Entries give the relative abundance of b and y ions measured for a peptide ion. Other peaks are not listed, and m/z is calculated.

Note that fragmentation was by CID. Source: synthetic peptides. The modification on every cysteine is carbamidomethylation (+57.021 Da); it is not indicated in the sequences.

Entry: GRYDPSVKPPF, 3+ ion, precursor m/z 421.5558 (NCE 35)
m/z = 166.086, height = 11, assignment = y1;
m/z = 189.100, height = 1, assignment = b3++;
m/z = 214.130, height = 1, assignment = b2;
m/z = 244.647, height = 1, assignment = y4++;
m/z = 246.614, height = 4, assignment = b4++;
m/z = 263.139, height = 3, assignment = y2;
m/z = 294.181, height = 19, assignment = y5++;
m/z = 295.140, height = 22, assignment = b5++;
m/z = 338.656, height = 100, assignment = b6++;
m/z = 360.192, height = 23, assignment = y3;
m/z = 377.193, height = 15, assignment = b3;
m/z = 386.224, height = 33, assignment = y7++;
m/z = 388.190, height = 41, assignment = b7++;
m/z = 443.737, height = 2, assignment = y8++;
m/z = 452.238, height = 3, assignment = b8++;
m/z = 488.287, height = 71, assignment = y4;
m/z = 492.220, height = 49, assignment = b4;
m/z = 500.764, height = 25, assignment = b9++;
m/z = 525.269, height = 1, assignment = y9++;
m/z = 549.291, height = 10, assignment = b10++;
m/z = 587.355, height = 75, assignment = y5;
m/z = 589.273, height = 8, assignment = b5;
m/z = 603.319, height = 1, assignment = y10++;
m/z = 674.387, height = 9, assignment = y6;
m/z = 676.305, height = 17, assignment = b6;
m/z = 771.440, height = 1, assignment = y7;
m/z = 775.373, height = 3, assignment = b7;
m/z = 886.467, height = 1, assignment = y8;
m/z = 903.468, height = 1, assignment = b8

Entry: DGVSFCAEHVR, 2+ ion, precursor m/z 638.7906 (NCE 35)
m/z = 272.124, height = 7, assignment = b3;
m/z = 274.187, height = 9, assignment = y2;
m/z = 306.167, height = 1, assignment = y5++;
m/z = 359.156, height = 6, assignment = b4;
m/z = 386.182, height = 7, assignment = y6++;
m/z = 411.246, height = 27, assignment = y3;
m/z = 459.716, height = 18, assignment = y7++;
m/z = 502.201, height = 1, assignment = b9++;
m/z = 503.232, height = 100, assignment = y8++;
m/z = 506.225, height = 3, assignment = b5;
m/z = 540.289, height = 20, assignment = y4;
m/z = 551.735, height = 1, assignment = b10++;
m/z = 552.766, height = 18, assignment = y9++;
m/z = 581.277, height = 83, assignment = y10++;
m/z = 611.326, height = 33, assignment = y5;
m/z = 666.255, height = 2, assignment = b6;
m/z = 737.292, height = 2, assignment = b7;
m/z = 771.357, height = 63, assignment = y6;
m/z = 866.335, height = 4, assignment = b8;
m/z = 918.425, height = 36, assignment = y7;
m/z = 1003.394, height = 11, assignment = b9;
m/z = 1005.457, height = 59, assignment = y8;
m/z = 1102.462, height = 13, assignment = b10;
m/z = 1104.526, height = 1, assignment = y9;
m/z = 1161.547, height = 1, assignment = y10

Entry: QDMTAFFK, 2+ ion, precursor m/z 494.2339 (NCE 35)
m/z = 147.113, height = 4, assignment = y1;
m/z = 244.093, height = 6, assignment = b2;
m/z = 294.181, height = 43, assignment = y2;
m/z = 307.171, height = 1, assignment = y5++;
m/z = 372.691, height = 26, assignment = y6++;
m/z = 375.133, height = 4, assignment = b3;
m/z = 430.205, height = 2, assignment = y7++;
m/z = 441.250, height = 82, assignment = y3;
m/z = 476.181, height = 8, assignment = b4;
m/z = 512.287, height = 100, assignment = y4;
m/z = 547.218, height = 1, assignment = b5;
m/z = 613.334, height = 36, assignment = y5;
m/z = 694.286, height = 3, assignment = b6;
m/z = 744.375, height = 18, assignment = y6;
m/z = 841.355, height = 2, assignment = b7;
m/z = 859.402, height = 3, assignment = y7

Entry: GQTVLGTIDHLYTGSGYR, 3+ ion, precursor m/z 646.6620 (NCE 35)
m/z = 186.087, height = 2, assignment = b2;
m/z = 198.106, height = 1, assignment = y3++;
m/z = 270.132, height = 2, assignment = y5++;
m/z = 287.135, height = 3, assignment = b3;
m/z = 320.656, height = 2, assignment = y6++;
m/z = 338.182, height = 1, assignment = y2;
m/z = 386.203, height = 4, assignment = b4;
m/z = 395.204, height = 2, assignment = y3;
m/z = 402.188, height = 1, assignment = y7++;
m/z = 458.730, height = 1, assignment = y8++;
m/z = 482.236, height = 6, assignment = y4;
m/z = 499.287, height = 7, assignment = b5;
m/z = 527.259, height = 3, assignment = y9++;
m/z = 539.257, height = 9, assignment = y5;
m/z = 556.309, height = 1, assignment = b6;
m/z = 568.309, height = 2, assignment = b11++;
m/z = 584.773, height = 6, assignment = y10++;
m/z = 640.305, height = 13, assignment = y6;
m/z = 641.315, height = 2, assignment = y11++;
m/z = 649.841, height = 1, assignment = b12++;
m/z = 657.357, height = 1, assignment = b7;
m/z = 691.839, height = 13, assignment = y12++;
m/z = 700.364, height = 8, assignment = b13++;
m/z = 720.349, height = 88, assignment = y13++;
m/z = 728.875, height = 2, assignment = b14++;
m/z = 770.441, height = 1, assignment = b8;
m/z = 772.391, height = 2, assignment = b15++;
m/z = 776.891, height = 91, assignment = y14++;
m/z = 800.902, height = 1, assignment = b16++;
m/z = 803.368, height = 7, assignment = y7;
m/z = 826.426, height = 62, assignment = y15++;
m/z = 876.949, height = 100, assignment = y16++;
m/z = 882.434, height = 1, assignment = b17++;
m/z = 885.468, height = 1, assignment = b9;
m/z = 916.452, height = 2, assignment = y8;
m/z = 1022.527, height = 1, assignment = b10;
m/z = 1053.511, height = 1, assignment = y9;
m/z = 1135.611, height = 1, assignment = b11;
m/z = 1168.538, height = 1, assignment = y10;
m/z = 1281.622, height = 1, assignment = y11;
m/z = 1298.674, height = 1, assignment = b12

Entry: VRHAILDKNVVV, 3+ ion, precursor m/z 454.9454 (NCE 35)
m/z = 197.121, height = 1, assignment = b3++;
m/z = 217.155, height = 6, assignment = y2;
m/z = 232.640, height = 4, assignment = b4++;
m/z = 256.177, height = 2, assignment = b2;
m/z = 289.182, height = 21, assignment = b5++;
m/z = 316.223, height = 1, assignment = y3;
m/z = 337.198, height = 1, assignment = y6++;
m/z = 345.724, height = 16, assignment = b6++;
m/z = 393.236, height = 11, assignment = b3;
m/z = 393.740, height = 11, assignment = y7++;
m/z = 403.238, height = 5, assignment = b7++;
m/z = 430.266, height = 2, assignment = y4;
m/z = 464.273, height = 13, assignment = b4;
m/z = 467.285, height = 2, assignment = b8++;
m/z = 485.800, height = 1, assignment = y9++;
m/z = 524.307, height = 4, assignment = b9++;
m/z = 554.330, height = 1, assignment = y10++;
m/z = 558.361, height = 3, assignment = y5;
m/z = 573.841, height = 59, assignment = b10++;
m/z = 577.357, height = 15, assignment = b5;
m/z = 623.375, height = 100, assignment = b11++;
m/z = 632.380, height = 3, assignment = y11++;
m/z = 673.388, height = 13, assignment = y6;
m/z = 690.441, height = 4, assignment = b6;
m/z = 786.472, height = 19, assignment = y7;
m/z = 805.468, height = 3, assignment = b7;
m/z = 899.556, height = 1, assignment = y8;
m/z = 933.563, height = 1, assignment = b8;
m/z = 970.593, height = 1, assignment = y9;
m/z = 1047.606, height = 1, assignment = b9

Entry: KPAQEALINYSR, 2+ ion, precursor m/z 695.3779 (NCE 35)
m/z = 226.155, height = 10, assignment = b2;
m/z = 262.151, height = 20, assignment = y2;
m/z = 297.192, height = 12, assignment = b3;
m/z = 313.169, height = 1, assignment = b6++;
m/z = 383.216, height = 1, assignment = y6++;
m/z = 425.214, height = 14, assignment = y3;
m/z = 425.251, height = 14, assignment = b4;
m/z = 426.253, height = 10, assignment = b8++;
m/z = 483.256, height = 1, assignment = y8++;
m/z = 483.274, height = 1, assignment = b9++;
m/z = 539.257, height = 46, assignment = y4;
m/z = 547.285, height = 5, assignment = y9++;
m/z = 554.293, height = 16, assignment = b5;
m/z = 564.806, height = 1, assignment = b10++;
m/z = 608.322, height = 3, assignment = b11++;
m/z = 625.330, height = 12, assignment = b6;
m/z = 631.330, height = 96, assignment = y11++;
m/z = 652.341, height = 43, assignment = y5;
m/z = 738.414, height = 15, assignment = b7;
m/z = 765.425, height = 36, assignment = y6;
m/z = 836.462, height = 69, assignment = y7;
m/z = 851.499, height = 19, assignment = b8;
m/z = 965.505, height = 59, assignment = y8;
m/z = 965.541, height = 59, assignment = b9;
m/z = 1093.564, height = 100, assignment = y9;
m/z = 1128.605, height = 8, assignment = b10;
m/z = 1164.601, height = 77, assignment = y10;
m/z = 1215.637, height = 6, assignment = b11;
m/z = 1261.654, height = 63, assignment = y11

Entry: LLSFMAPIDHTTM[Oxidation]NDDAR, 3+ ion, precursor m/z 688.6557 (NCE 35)
m/z = 227.175, height = 5, assignment = b2;
m/z = 246.156, height = 3, assignment = y2;
m/z = 295.630, height = 1, assignment = y5++;
m/z = 314.207, height = 2, assignment = b3;
m/z = 361.183, height = 1, assignment = y3;
m/z = 369.148, height = 1, assignment = y6++;
m/z = 461.276, height = 2, assignment = b4;
m/z = 470.195, height = 1, assignment = y8++;
m/z = 476.210, height = 1, assignment = y4;
m/z = 538.725, height = 1, assignment = y9++;
m/z = 563.292, height = 1, assignment = b10++;
m/z = 590.253, height = 1, assignment = y5;
m/z = 592.316, height = 3, assignment = b5;
m/z = 596.238, height = 1, assignment = y10++;
m/z = 613.816, height = 2, assignment = b11++;
m/z = 652.780, height = 1, assignment = y11++;
m/z = 663.353, height = 5, assignment = b6;
m/z = 664.339, height = 2, assignment = b12++;
m/z = 701.307, height = 24, assignment = y12++;
m/z = 736.825, height = 29, assignment = y13++;
m/z = 737.288, height = 29, assignment = y6;
m/z = 737.857, height = 8, assignment = b13++;
m/z = 760.406, height = 1, assignment = b7;
m/z = 794.879, height = 1, assignment = b14++;
m/z = 802.346, height = 26, assignment = y14++;
m/z = 838.336, height = 1, assignment = y7;
m/z = 873.490, height = 1, assignment = b8;
m/z = 875.880, height = 15, assignment = y15++;
m/z = 919.396, height = 100, assignment = y16++;
m/z = 939.384, height = 1, assignment = y8;
m/z = 945.424, height = 1, assignment = b17++;
m/z = 975.938, height = 3, assignment = y17++;
m/z = 988.517, height = 1, assignment = b9;
m/z = 1076.443, height = 1, assignment = y9;
m/z = 1125.576, height = 1, assignment = b10;
m/z = 1191.469, height = 1, assignment = y10;
m/z = 1226.624, height = 1, assignment = b11;
m/z = 1304.554, height = 1, assignment = y11;
m/z = 1327.672, height = 1, assignment = b12;
m/z = 1401.606, height = 1, assignment = y12

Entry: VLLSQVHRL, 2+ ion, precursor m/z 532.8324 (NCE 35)
m/z = 213.160, height = 26, assignment = b2;
m/z = 262.669, height = 1, assignment = y4++;
m/z = 288.203, height = 28, assignment = y2;
m/z = 326.244, height = 9, assignment = b3;
m/z = 326.698, height = 9, assignment = y5++;
m/z = 370.214, height = 21, assignment = y6++;
m/z = 389.235, height = 1, assignment = b7++;
m/z = 413.276, height = 3, assignment = b4;
m/z = 425.262, height = 47, assignment = y3;
m/z = 426.756, height = 100, assignment = y7++;
m/z = 467.285, height = 72, assignment = b8++;
m/z = 483.298, height = 30, assignment = y8++;
m/z = 524.330, height = 47, assignment = y4;
m/z = 541.334, height = 4, assignment = b5;
m/z = 640.403, height = 7, assignment = b6;
m/z = 652.389, height = 20, assignment = y5;
m/z = 739.421, height = 59, assignment = y6;
m/z = 777.462, height = 20, assignment = b7;
m/z = 852.505, height = 46, assignment = y7;
m/z = 933.563, height = 1, assignment = b8;
m/z = 965.589, height = 1, assignment = y8

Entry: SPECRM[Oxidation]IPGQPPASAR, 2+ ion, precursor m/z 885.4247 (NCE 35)
m/z = 314.135, height = 1, assignment = b3;
m/z = 333.188, height = 2, assignment = y3;
m/z = 404.225, height = 1, assignment = y4;
m/z = 474.165, height = 2, assignment = b4;
m/z = 494.223, height = 1, assignment = b8++;
m/z = 497.277, height = 1, assignment = y10++;
m/z = 501.278, height = 3, assignment = y5;
m/z = 570.795, height = 2, assignment = y11++;
m/z = 598.331, height = 36, assignment = y6;
m/z = 630.266, height = 13, assignment = b5;
m/z = 635.289, height = 2, assignment = b11++;
m/z = 648.846, height = 3, assignment = y12++;
m/z = 683.816, height = 2, assignment = b12++;
m/z = 726.389, height = 4, assignment = y7;
m/z = 728.861, height = 100, assignment = y13++;
m/z = 762.850, height = 2, assignment = b14++;
m/z = 777.302, height = 11, assignment = b6;
m/z = 783.411, height = 4, assignment = y8;
m/z = 793.382, height = 29, assignment = y14++;
m/z = 798.369, height = 10, assignment = b15++;
m/z = 880.464, height = 21, assignment = y9;
m/z = 890.386, height = 2, assignment = b7;
m/z = 987.439, height = 1, assignment = b8;
m/z = 993.548, height = 10, assignment = y10;
m/z = 1044.460, height = 2, assignment = b9;
m/z = 1140.583, height = 8, assignment = y11;
m/z = 1172.519, height = 24, assignment = b10;
m/z = 1269.571, height = 1, assignment = b11;
m/z = 1296.684, height = 1, assignment = y12;
m/z = 1366.624, height = 1, assignment = b12;
m/z = 1437.661, height = 1, assignment = b13;
m/z = 1456.715, height = 1, assignment = y13;
m/z = 1524.693, height = 1, assignment = b14;
m/z = 1595.730, height = 5, assignment = b15

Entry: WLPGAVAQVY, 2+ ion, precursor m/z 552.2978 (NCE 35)
m/z = 182.081, height = 14, assignment = y1;
m/z = 281.150, height = 6, assignment = y2;
m/z = 300.171, height = 7, assignment = b2;
m/z = 397.223, height = 1, assignment = b3;
m/z = 409.208, height = 10, assignment = y3;
m/z = 454.245, height = 3, assignment = b4;
m/z = 480.245, height = 98, assignment = y4;
m/z = 525.282, height = 15, assignment = b5;
m/z = 579.314, height = 13, assignment = y5;
m/z = 624.350, height = 100, assignment = b6;
m/z = 650.351, height = 1, assignment = y6;
m/z = 695.388, height = 8, assignment = b7;
m/z = 707.372, height = 1, assignment = y7;
m/z = 804.425, height = 5, assignment = y8;
m/z = 823.446, height = 11, assignment = b8;
m/z = 917.509, height = 1, assignment = y9;
m/z = 922.515, height = 26, assignment = b9

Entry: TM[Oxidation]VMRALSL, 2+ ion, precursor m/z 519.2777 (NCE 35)
m/z = 219.134, height = 51, assignment = y2;
m/z = 249.090, height = 23, assignment = b2;
m/z = 280.182, height = 1, assignment = y5++;
m/z = 318.154, height = 1, assignment = b5++;
m/z = 332.218, height = 4, assignment = y3;
m/z = 345.702, height = 1, assignment = y6++;
m/z = 348.159, height = 15, assignment = b3;
m/z = 353.672, height = 14, assignment = b6++;
m/z = 395.236, height = 1, assignment = y7++;
m/z = 403.255, height = 5, assignment = y4;
m/z = 410.214, height = 26, assignment = b7++;
m/z = 453.730, height = 65, assignment = b8++;
m/z = 468.754, height = 4, assignment = y8++;
m/z = 479.199, height = 6, assignment = b4;
m/z = 559.356, height = 14, assignment = y5;
m/z = 635.300, height = 7, assignment = b5;
m/z = 690.397, height = 27, assignment = y6;
m/z = 706.337, height = 15, assignment = b6;
m/z = 789.465, height = 68, assignment = y7;
m/z = 819.422, height = 100, assignment = b7;
m/z = 906.454, height = 15, assignment = b8;
m/z = 936.501, height = 1, assignment = y8